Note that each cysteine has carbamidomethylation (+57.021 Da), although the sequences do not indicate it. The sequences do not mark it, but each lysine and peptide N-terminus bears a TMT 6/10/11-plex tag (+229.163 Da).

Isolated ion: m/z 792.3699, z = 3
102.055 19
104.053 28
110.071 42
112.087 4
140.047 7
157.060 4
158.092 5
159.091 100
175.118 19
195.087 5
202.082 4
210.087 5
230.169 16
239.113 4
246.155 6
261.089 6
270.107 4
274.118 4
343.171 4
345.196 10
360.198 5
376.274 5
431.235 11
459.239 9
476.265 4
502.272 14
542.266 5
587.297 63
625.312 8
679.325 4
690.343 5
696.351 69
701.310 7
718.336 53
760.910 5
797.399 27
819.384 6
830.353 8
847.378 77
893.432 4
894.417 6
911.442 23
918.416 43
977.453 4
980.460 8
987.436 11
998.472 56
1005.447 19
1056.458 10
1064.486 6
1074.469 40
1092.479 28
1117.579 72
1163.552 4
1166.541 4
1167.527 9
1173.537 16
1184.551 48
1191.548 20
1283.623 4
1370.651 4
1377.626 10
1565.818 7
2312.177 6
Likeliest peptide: DNQMEASSVWSNTHGAANAR (99%)
Mods: only the fixed ones
Error: -1.9 ppm
Intensity explained: 88%
Bonds covered: 18 of 19
From protein: F5/8 type C domain-containing protein (NEMVEDRAFT_v1g105429, A7S5M9)
Protein's organism: Nematostella vectensis
Observed mass: 2374.088 Da
Order not fixed by the main ion series: H14-G15
Fragment ions:
102.055 19 imm E
104.053 28 imm M
110.071 42 imm H
112.087 4 imm R-NH3
140.047 7 ?
157.060 4 ?
158.092 5 y_1-NH3
159.091 100 imm W
175.118 19 y_1
195.087 5 int(HG)
202.082 4 int(SN)
210.087 5 ?
230.169 16 whole tag
239.113 4 int(TH)
246.155 6 y_2
261.089 6 int(ME)
270.107 4 ?
274.118 4 int(WS)
343.171 4 y_3-NH3
345.196 10 b_1
360.198 5 y_3
376.274 5 ?
431.235 11 y_4
459.239 9 b_2
476.265 4 ?
502.272 14 y_5
542.266 5 y_6-NH3
587.297 63 b_3
625.312 8 ?
679.325 4 y_7-NH3
690.343 5 a_4
696.351 69 y_7
701.310 7 b_4-NH3
718.336 53 b_4
760.910 5 ?
797.399 27 y_8
819.384 6 a_5
830.353 8 b_5-NH3
847.378 77 b_5
893.432 4 y_9-H2O
894.417 6 y_9-NH3
911.442 23 y_9
918.416 43 b_6
977.453 4 a_7
980.460 8 y_10-H2O
987.436 11 b_7-H2O
998.472 56 y_10
1005.447 19 b_7
1056.458 10 ?
1064.486 6 a_8
1074.469 40 b_8-H2O
1092.479 28 b_8
1117.579 72 ?
1163.552 4 a_9
1166.541 4 y_11-H2O
1167.527 9 y_11-NH3
1173.537 16 b_9-H2O
1184.551 48 y_11
1191.548 20 b_9
1283.623 4 y_12
1370.651 4 y_13
1377.626 10 b_10
1565.818 7 ?
2312.177 6 ?

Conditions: In terms of species, the sample is from Nematostella vectensis. Sample details: material: decellularized mesoglea (extracellular matrix). Digested with trypsin. Instrument of acquisition: Q Exactive.